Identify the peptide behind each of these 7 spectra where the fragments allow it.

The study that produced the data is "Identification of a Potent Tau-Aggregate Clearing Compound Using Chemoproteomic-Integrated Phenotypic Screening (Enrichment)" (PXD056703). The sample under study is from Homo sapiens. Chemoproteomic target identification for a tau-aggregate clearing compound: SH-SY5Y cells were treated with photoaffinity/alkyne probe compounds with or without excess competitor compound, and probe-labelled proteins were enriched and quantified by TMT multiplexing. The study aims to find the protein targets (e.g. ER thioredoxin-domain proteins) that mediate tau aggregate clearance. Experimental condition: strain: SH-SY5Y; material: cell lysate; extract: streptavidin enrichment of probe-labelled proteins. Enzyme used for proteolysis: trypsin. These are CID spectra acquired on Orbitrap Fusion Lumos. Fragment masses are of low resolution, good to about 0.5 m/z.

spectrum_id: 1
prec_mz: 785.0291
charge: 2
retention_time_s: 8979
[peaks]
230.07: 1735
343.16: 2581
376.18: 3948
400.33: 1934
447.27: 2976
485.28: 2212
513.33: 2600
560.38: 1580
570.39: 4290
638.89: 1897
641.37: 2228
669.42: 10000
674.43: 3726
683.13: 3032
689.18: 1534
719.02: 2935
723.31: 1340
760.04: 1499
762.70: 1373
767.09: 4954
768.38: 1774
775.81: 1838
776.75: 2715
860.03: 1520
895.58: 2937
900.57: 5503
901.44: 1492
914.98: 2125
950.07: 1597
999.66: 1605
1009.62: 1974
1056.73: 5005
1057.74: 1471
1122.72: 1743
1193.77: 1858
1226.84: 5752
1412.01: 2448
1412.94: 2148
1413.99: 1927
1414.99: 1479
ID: [TMT6plex]-IGLGVILNLAK[TMT6plex] (0.99)
Formula: C68[13C]8H135N15[15N]2O17
Cleavages seen: 9 of 10
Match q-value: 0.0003
Protein's organism: Homo sapiens
Order not fixed by the main ion series: none
Fragment annotation:
376.18  y1
447.27  y2
560.38  y3
674.43  y4
900.57  y6
999.66  y7
1056.73  y8
1226.84  y10
343.16  b1
400.33  b2
513.33  b3
570.39  b4
669.42  b5
895.58  b7
1009.62  b8
1122.72  b9
1193.77  b10
485.28  a3
775.81  precursor-H2O²⁺
901.44  y6 13C
1057.74  y8 13C

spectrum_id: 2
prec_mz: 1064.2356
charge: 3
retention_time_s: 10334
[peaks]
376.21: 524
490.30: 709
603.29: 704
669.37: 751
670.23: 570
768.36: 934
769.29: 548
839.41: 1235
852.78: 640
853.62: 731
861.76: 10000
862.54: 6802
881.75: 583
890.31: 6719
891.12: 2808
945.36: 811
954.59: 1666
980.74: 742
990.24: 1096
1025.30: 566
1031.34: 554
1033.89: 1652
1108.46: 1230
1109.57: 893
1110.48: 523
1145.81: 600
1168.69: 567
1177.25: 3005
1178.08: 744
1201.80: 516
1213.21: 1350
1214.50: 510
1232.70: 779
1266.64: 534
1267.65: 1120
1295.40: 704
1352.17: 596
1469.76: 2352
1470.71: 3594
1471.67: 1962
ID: [Acetyl]-AATAVAAAVAGTESAQGPPGPAASLELWLNK[TMT6plex] (0.90)
Formula: C139[13C]4H229N36[15N]O45
Cleavages seen: 10 of 30
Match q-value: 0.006
Protein's organism: Homo sapiens
Order not fixed by the main ion series: A1-A8, G11-Q16, P18-G20, P21-L27
Fragment annotation:
376.21  y1
490.30  y2
603.29  y3
1470.71  y11
861.76  y14²⁺
890.31  y15²⁺
669.37  b8
768.36  b9
839.41  b10
1469.76  b17
1201.80  b27²⁺
1214.50  y8-NH3
1108.46  b13-H2O
1266.64  b15-H2O
945.36  b22²⁺ or y16-H2O²⁺
769.29  b9 13C
1109.57  b13-H2O 13C
1471.67  y11 13C

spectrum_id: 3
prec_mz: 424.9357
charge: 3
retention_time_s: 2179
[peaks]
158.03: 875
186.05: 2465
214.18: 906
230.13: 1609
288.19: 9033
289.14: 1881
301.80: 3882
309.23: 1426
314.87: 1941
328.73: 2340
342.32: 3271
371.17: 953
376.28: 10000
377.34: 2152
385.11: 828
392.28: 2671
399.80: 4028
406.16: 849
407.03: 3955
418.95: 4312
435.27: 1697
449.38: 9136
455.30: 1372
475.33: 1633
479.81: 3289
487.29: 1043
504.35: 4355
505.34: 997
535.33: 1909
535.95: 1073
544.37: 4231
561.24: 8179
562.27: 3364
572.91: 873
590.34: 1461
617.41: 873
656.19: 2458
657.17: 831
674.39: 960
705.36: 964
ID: [TMT6plex]-QPLDTLK[TMT6plex] (0.40); or [TMT6plex]-QPLDTIK[TMT6plex] (0.40)
The I/L forms fit the peaks equally well.
Fragment annotation for the first candidate:
376.28  y1
590.34  y3
705.36  y4
455.30  b2
342.32  b4²⁺
449.38  b6²⁺
418.95  precursor-H2O³⁺
377.34  y1 13C

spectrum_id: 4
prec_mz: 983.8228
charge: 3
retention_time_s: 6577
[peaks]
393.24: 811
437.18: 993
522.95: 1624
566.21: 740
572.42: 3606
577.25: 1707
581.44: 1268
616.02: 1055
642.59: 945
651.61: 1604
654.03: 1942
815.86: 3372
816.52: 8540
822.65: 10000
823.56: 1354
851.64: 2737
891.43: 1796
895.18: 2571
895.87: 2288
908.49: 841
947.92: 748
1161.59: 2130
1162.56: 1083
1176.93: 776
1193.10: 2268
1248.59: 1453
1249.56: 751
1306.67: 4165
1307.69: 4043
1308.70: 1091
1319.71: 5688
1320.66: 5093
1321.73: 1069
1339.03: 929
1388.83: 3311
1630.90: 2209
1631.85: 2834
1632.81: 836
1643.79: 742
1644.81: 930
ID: [TMT6plex]-YPSPPM[Oxidation]GSVSAPNLPTAEDNLEYVR (0.90)
Formula: C127[13C]4H202N31[15N]O43S
Cleavages seen: 10 of 24
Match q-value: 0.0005
Protein's organism: Homo sapiens
Order not fixed by the main ion series: P2-S3, P4-V9, P12-L14, P15-E18, D19-L21, V24-R25
Fragment annotation:
437.18  y3
566.21  y4
908.49  y7
1306.67  y11
654.03  y11²⁺
1630.90  y14
815.86  y14²⁺
851.64  y15²⁺
895.18  y16²⁺
393.24  b1
577.25  b3
1161.59  b9
581.44  b9²⁺
1248.59  b10
1319.71  b11
1643.79  b14
822.65  b14²⁺
1339.03  b23²⁺
891.43  y7-NH3
947.92  b17-H2O²⁺
1162.56  b9 13C
1249.56  b10 13C
1307.69  y11 13C
1320.66  b11 13C
1644.81  b14 13C

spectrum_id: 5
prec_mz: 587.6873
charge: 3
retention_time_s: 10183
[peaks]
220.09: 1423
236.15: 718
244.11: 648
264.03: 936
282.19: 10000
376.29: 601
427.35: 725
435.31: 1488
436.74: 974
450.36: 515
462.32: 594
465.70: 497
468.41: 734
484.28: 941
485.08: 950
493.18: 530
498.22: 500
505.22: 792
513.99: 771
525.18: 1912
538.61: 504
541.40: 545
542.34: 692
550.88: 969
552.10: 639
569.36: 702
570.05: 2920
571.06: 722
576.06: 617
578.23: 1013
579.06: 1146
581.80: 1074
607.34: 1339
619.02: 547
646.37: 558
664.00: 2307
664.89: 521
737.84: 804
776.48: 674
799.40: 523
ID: [TMT6plex]-ATIQQTLDILFLR (0.60)
Fragment annotation:
435.31  y3
776.48  y6
607.34  b9²⁺
664.00  b10²⁺
737.84  b11²⁺
484.28  b7-H2O²⁺
550.88  b8²⁺ or y9-H2O²⁺
581.80  precursor-H2O³⁺

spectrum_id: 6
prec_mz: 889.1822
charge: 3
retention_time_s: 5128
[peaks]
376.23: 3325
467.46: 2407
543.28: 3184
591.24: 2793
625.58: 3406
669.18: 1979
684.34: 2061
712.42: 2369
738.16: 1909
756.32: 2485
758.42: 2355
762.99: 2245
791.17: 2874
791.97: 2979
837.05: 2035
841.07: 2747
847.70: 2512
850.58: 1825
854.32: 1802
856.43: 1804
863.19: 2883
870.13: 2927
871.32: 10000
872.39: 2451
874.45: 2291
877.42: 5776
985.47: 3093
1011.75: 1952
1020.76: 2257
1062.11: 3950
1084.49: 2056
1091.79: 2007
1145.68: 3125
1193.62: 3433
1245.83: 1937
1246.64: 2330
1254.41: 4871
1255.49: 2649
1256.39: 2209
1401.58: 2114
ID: [TMT6plex]-ELATNLNVGTSSSAASSLK[TMT6plex]K[TMT6plex] (0.99)
Formula: C106[13C]12H204N27[15N]3O38
Cleavages seen: 12 of 19
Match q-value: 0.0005
Order not fixed by the main ion series: E1-A3, L6-N7, S13-A14, S17-K19
Fragment annotation:
376.23  y1
467.46  y4²⁺
1020.76  y5
1091.79  y6
625.58  y8²⁺
712.42  y10²⁺
762.99  y11²⁺
841.07  y13²⁺
1011.75  y16²⁺
1062.11  y17²⁺
543.28  b3
758.42  b5
985.47  b7
1084.49  b8
1145.68  b19²⁺

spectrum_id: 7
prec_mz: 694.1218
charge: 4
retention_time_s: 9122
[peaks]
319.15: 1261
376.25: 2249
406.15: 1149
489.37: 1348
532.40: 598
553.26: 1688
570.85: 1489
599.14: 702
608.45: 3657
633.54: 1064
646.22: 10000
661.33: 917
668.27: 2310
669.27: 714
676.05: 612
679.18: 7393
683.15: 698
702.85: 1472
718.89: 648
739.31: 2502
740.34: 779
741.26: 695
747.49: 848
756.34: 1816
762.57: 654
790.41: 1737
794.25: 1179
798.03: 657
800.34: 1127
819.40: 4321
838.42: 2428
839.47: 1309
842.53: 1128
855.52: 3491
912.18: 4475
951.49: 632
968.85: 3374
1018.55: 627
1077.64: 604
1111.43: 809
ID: [TMT6plex]-DIADTYK[TMT6plex]VETDIIVADFSSGR (0.99)
Formula: C117[13C]8H199N27[15N]2O41
Cleavages seen: 12 of 20
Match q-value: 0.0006
Protein's organism: Homo sapiens
Order not fixed by the main ion series: D1-K7, S19-R21
Fragment annotation:
319.15  y3
406.15  y4
553.26  y5
668.27  y6
739.31  y7
838.42  y8
951.49  y9
633.54  b7²⁺
683.15  b8²⁺
747.49  b9²⁺
798.03  b10²⁺
855.52  b11²⁺
912.18  b12²⁺
968.85  b13²⁺
1018.55  b14²⁺
1111.43  b16²⁺
669.27  y6 13C
740.34  y7 13C
839.47  y8 13C